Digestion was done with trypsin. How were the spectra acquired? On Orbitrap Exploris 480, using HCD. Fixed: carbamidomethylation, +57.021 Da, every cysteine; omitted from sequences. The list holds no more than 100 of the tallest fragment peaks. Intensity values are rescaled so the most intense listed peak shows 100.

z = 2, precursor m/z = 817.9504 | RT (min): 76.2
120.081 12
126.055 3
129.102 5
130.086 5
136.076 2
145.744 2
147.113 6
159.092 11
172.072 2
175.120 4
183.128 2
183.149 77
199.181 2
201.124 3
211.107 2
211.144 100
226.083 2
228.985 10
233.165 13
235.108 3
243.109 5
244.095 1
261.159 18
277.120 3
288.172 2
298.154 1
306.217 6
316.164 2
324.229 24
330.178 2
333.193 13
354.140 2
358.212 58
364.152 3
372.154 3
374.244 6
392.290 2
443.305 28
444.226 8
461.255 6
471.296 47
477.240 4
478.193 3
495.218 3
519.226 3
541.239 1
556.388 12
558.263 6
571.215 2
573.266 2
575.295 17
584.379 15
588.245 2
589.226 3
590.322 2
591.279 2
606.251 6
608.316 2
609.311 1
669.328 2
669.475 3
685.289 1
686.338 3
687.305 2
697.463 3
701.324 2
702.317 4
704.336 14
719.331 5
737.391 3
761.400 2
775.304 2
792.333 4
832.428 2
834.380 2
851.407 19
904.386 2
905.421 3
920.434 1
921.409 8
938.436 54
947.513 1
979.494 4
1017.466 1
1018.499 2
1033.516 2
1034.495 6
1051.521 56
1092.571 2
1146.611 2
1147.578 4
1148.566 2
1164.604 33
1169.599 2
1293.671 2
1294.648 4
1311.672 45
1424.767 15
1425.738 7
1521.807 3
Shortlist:
1. LPIFIISFENQWK: confident
Elemental formula: C81H119N17O19; Calculated monoisotopic mass: 1633.8868 Da; Precursor error: -0.3 ppm; Share of listed intensity explained: 87%; Residues the ladder does not order: none
Fragment annotation:
120.081 → imm. F
129.102 → y1-H2O
130.086 → y1-NH3
147.113 → y1
159.092 → imm. W
183.149 → a2
201.124 → int IS
211.144 → b2
226.083 → int EN-H2O
233.165 → int IF-CO
235.108 → int SF
243.109 → int NQ
244.095 → int EN
261.159 → int IF
277.120 → int FE
306.217 → b3-H2O
316.164 → y2-NH3
324.229 → b3
333.193 → y2
354.140 → int ENQ-H2O
358.212 → int PIF
364.152 → int SFE
372.154 → int ENQ
374.244 → int IFI
443.305 → a4
444.226 → y3-NH3
461.255 → y3
471.296 → b4
478.193 → int SFEN
556.388 → a5
558.263 → y4-NH3
575.295 → y4
584.379 → b5
669.475 → a6
687.305 → y5-NH3
697.463 → b6
704.336 → y5
761.400 → y12²⁺
834.380 → y6-NH3
851.407 → y6
920.434 → y7-H2O
921.409 → y7-NH3
938.436 → y7
1033.516 → y8-H2O
1034.495 → y8-NH3
1051.521 → y8
1147.578 → y9-NH3
1164.604 → y9
1293.671 → y10-H2O
1294.648 → y10-NH3
1311.672 → y10
1424.767 → y11
1521.807 → y12